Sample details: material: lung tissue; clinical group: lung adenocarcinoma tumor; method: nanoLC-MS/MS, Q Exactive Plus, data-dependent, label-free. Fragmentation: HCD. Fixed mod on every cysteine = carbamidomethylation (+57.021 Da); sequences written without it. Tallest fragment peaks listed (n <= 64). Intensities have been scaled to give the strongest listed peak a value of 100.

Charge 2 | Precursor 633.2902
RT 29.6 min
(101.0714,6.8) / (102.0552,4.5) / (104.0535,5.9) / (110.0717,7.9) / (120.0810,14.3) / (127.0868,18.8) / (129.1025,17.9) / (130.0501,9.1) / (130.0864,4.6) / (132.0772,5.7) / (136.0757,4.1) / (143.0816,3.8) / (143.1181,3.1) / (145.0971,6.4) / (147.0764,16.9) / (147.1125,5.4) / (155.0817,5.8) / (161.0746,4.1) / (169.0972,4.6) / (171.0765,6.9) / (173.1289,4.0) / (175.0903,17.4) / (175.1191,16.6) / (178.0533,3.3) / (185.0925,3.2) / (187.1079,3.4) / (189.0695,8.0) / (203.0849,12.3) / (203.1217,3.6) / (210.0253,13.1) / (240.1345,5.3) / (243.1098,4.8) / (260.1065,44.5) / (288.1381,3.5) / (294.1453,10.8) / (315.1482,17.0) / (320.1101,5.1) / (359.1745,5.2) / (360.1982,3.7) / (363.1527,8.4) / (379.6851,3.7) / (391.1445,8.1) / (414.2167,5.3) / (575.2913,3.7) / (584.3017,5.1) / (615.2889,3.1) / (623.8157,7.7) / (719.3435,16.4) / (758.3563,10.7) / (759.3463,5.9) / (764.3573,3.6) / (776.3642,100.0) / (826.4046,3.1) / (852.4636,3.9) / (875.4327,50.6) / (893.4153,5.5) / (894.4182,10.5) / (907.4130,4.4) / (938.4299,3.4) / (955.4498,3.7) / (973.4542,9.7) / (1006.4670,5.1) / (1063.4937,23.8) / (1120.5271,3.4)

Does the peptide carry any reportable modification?
No modifications to list.

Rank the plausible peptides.
AMGMVGSGTNNAR
Reliability: high, 99%

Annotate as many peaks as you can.
y(8) = 776.3642 | y(9) = 875.4327 | b(3) = 260.1065 | y(11) = 1063.4937 | a(2) = 175.0903 | y(1) = 175.1191 | y(7) = 719.3435 | b(2) = 203.0849 | y(8)-H2O = 758.3563 | a(4) = 363.1527 | b(4) = 391.1445 | MG internal = 189.0695 | immonium M = 104.0535 | MGM internal = 320.1101 | y(10) = 1006.4670 | MG-CO internal = 161.0746 | y(3) = 360.1982 | y(5) = 575.2913 | GMV internal = 288.1381 | y(6)-NH3 = 615.2889

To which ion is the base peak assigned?
The annotation at m/z 776.3642 is y(8), which stands for the last 8 residues (GSGTNNAR), charge 1+.

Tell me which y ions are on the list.
y1, y3, y5, y7, y8, y9, y10 and y11.

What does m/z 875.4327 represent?
The peak at m/z 875.4327 belongs to y(9), i.e. the last 9 residues (VGSGTNNAR), charge 1+.

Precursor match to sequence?
With a calculated m/z of 633.2899, the error comes to +0.5 ppm.